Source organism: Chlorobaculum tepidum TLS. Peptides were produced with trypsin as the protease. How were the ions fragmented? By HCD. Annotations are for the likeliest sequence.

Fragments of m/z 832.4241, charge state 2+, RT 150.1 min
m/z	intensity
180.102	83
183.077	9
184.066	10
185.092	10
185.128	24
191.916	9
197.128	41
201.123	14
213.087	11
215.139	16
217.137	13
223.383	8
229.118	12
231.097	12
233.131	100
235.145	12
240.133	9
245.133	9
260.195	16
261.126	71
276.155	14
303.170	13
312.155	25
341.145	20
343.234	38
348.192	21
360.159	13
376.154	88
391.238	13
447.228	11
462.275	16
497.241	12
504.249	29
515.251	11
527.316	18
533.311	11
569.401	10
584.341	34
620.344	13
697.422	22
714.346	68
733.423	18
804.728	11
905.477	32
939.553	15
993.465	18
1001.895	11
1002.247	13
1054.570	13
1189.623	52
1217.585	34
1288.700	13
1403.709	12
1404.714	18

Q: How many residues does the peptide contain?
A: Length: 17 residues.

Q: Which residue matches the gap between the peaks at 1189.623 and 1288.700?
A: The gap is 99.077, which matches valine (V), residue mass 99.068.

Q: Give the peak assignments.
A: 260.195 [y2], 391.238 [y3], 462.275 [y4], 533.311 [y5], 620.344 [y6], 733.423 [y7], 905.477 [y9], 1189.623 [y13], 1288.700 [y14], 1403.709 [y15], 261.126 [b2], 376.154 [b3], 197.128 [b2-CH4SO], 312.155 [b3-CH4SO], 233.131 [a2], 1404.714 [y15 isotope]

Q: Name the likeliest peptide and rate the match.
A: M(ox)IDVGGGIGDISAAMLK (0.99)